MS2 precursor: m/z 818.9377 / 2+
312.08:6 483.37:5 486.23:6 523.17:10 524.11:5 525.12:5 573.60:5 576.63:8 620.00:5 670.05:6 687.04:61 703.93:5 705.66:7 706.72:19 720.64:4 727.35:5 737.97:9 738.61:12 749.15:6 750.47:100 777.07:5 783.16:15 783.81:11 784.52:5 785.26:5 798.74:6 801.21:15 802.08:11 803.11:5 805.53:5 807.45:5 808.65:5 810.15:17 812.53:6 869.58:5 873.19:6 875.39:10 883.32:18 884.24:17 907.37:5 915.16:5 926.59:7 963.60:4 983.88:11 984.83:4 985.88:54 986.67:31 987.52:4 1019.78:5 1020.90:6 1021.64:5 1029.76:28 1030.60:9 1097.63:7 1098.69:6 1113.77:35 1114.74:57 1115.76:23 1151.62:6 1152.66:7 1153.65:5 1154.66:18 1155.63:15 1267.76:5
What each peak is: 486.23 -> y4 | 812.53 -> y8 | 869.58 -> y9 | 926.59 -> y10 | 1097.63 -> y12 | 1154.66 -> y13 | 1267.76 -> y14 | 670.05 -> y15²⁺ | 483.37 -> b5 | 1151.62 -> b14 | 523.17 -> b6-NH3 | 750.47 -> b9-H2O | 807.45 -> b10-H2O | 810.15 -> parent-H2O²⁺ | 1155.63 -> y13+i
Best match: NLAALGGNGGPGGDVLVR - 0.99
Mods: none
Error: -5.1 ppm
Source protein: Uncharacterized protein (CHLRE_02g094650v5, A0A2K3E1I1)
Residues: 123-140
Neutral mass: 1635.861 Da

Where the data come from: Species of origin: Chlamydomonas reinhardtii. Experimental condition: run type: fraction series; strain: UTEX 2337 (cell wall-less); material: whole cells; extract: nuclear extract (CelLytic PN kit); method: size exclusion fractionation (BioSep-SEC-s4000), Orbitrap Fusion; fraction: 34. Proteins were proteolysed with trypsin. Fragments were measured at unit resolution, so match them within 0.5 m/z.